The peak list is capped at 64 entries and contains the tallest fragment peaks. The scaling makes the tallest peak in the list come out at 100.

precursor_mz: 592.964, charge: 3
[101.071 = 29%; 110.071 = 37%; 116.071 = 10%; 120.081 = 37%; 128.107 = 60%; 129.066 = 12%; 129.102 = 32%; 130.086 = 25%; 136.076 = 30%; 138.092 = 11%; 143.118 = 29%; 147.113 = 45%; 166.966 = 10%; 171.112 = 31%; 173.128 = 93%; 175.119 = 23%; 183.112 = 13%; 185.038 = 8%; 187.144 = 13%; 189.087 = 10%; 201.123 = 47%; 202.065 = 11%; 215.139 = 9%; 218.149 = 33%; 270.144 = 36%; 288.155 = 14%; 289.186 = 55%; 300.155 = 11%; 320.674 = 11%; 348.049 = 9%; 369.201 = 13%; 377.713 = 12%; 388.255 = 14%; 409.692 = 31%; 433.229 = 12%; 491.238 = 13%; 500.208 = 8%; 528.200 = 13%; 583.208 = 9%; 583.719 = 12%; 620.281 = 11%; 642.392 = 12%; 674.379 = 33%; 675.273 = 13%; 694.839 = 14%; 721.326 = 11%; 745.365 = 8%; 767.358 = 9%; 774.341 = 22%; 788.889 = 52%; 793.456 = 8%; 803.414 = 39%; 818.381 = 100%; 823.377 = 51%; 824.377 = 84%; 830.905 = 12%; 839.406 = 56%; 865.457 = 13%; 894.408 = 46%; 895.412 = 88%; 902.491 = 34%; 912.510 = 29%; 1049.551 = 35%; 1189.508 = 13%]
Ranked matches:
#1 VTSTSDHFVEGQTVAAK (high)
Molecular formula: C76H121N21O28 | Intensity explained: 49% | Backbone bonds with an ion: 12 of 16 | Source protein: Protein RRP5 homolog (PDCD11, Q14690) | Position in protein: 766-782 | Order not fixed by the main ion series: S5-H7, G11-T13
Assigned peaks:
m/z 101.071: imm(Q)
m/z 110.071: imm(H)
m/z 120.081: imm(F)
m/z 129.102: y1-H2O
m/z 130.086: y1-NH3
m/z 143.118: VA-CO internal
m/z 147.113: y1
m/z 171.112: VA internal
m/z 173.128: a2
m/z 183.112: b2-H2O
m/z 189.087: TS internal
m/z 201.123: b2
m/z 218.149: y2
m/z 270.144: b3-H2O
m/z 288.155: b3
m/z 289.186: y3
m/z 388.255: y4
m/z 674.379: y7
m/z 694.839: y13^2
m/z 745.365: y14^2
m/z 788.889: y15^2
m/z 803.414: y8
m/z 839.406: y16^2
m/z 902.491: y9
m/z 1049.551: y10

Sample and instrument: The sample comes from Homo sapiens. The sample: material: cultured cells; method: SILAC triplex (light, medium, heavy), Q Exactive HCD DDA; mixed cell types: embryonic stem cells, embryonic stem cell-derived MSC, bone marrow-derived MSC; extract: chromatin-bound protein fraction; fraction: 5. For these spectra the fragmentation method was HCD.